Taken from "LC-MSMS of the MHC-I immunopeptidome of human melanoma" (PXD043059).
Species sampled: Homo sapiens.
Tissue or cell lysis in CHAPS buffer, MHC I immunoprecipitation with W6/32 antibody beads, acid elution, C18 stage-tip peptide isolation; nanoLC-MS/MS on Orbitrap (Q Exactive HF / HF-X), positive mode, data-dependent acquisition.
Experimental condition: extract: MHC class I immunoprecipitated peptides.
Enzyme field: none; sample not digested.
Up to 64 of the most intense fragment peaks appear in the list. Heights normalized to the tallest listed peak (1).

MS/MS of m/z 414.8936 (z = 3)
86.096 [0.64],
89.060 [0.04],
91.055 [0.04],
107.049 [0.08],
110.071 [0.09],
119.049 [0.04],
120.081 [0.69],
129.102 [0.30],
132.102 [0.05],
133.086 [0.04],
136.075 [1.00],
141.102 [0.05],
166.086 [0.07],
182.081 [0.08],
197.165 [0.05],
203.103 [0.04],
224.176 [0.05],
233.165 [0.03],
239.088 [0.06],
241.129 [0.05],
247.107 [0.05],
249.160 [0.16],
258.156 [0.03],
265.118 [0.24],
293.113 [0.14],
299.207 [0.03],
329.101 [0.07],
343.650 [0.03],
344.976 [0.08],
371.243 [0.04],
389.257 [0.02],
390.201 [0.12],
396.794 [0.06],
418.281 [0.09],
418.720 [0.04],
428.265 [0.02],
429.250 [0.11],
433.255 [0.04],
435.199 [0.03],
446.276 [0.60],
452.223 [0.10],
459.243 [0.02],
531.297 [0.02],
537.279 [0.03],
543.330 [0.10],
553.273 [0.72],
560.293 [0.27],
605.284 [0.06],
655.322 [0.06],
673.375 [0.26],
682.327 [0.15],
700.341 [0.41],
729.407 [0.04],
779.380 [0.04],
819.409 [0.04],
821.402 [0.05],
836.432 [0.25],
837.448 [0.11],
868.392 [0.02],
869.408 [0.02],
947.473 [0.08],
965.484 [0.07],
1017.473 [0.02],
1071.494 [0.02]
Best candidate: KLFGPFTRNY (prob. 0.99)
PTMs: none
Elemental formula: C60H87N15O14
Calculated monoisotopic mass: 1241.6557 Da
Error: +2.6 ppm
Matched intensity: 62%
Backbone bonds with an ion: 6 of 9
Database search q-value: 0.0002
Fragment assignments: 182.08 -> y1 | 452.22 -> y3 | 553.27 -> y4 | 700.34 -> y5 | 389.26 -> b3 | 446.28 -> b4 | 543.33 -> b5 | 531.30 -> b9 2+ | 435.20 -> y3-NH3 | 682.33 -> y5-H2O | 779.38 -> y6-H2O | 224.18 -> b2-H2O | 371.24 -> b3-H2O | 428.27 -> b4-H2O | 429.25 -> b4-NH3 | 673.38 -> b6-NH3 | 418.28 -> a4 | 258.16 -> int TR | 86.10 -> imm(L/I) | 120.08 -> imm(F) | 136.08 -> imm(Y)